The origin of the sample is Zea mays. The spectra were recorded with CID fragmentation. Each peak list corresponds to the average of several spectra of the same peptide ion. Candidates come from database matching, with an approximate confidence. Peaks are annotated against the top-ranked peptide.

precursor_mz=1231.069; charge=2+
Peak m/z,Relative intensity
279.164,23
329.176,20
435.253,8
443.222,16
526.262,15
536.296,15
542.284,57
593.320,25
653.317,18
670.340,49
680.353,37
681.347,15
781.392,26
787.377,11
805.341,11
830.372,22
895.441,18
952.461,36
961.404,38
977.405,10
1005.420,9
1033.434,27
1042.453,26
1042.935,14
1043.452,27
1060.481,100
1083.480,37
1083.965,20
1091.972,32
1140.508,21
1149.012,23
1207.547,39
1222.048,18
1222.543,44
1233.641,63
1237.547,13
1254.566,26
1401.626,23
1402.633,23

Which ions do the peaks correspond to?
279.164 [y2], 329.176 [b4], 435.253 [y4], 443.222 [b5], 536.296 [y5], 542.284 [b6], 593.320 [y6], 653.317 [b7-NH3], 670.340 [b7], 680.353 [y7], 681.347 [y7 M+1], 781.392 [y8], 830.372 [b8], 895.441 [y9], 952.461 [y10], 961.404 [b9], 1042.453 [b10-H2O], 1043.452 [b10-NH3], 1060.481 [b10], 1083.480 [y11], 1207.547 [b11], 1222.048 [parent-H2O²⁺], 1222.543 [parent-NH3²⁺], 1237.547 [y13-NH3], 1254.566 [y13], 1401.626 [y14], 1402.633 [y14 M+1]

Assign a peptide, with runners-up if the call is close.
GTAVNVQC[+57.0215]MVFGNMGNTSGTGVLF (99%)

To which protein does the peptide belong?
Pyruvate, phosphate dikinase 1, chloroplastic (PPDK1, P11155), residues 308 to 331; the same sequence is also encoded elsewhere (other genes: 1).

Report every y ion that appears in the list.
y2, y4, y5, y6, y7, y8, y9, y10, y11, y13 and y14.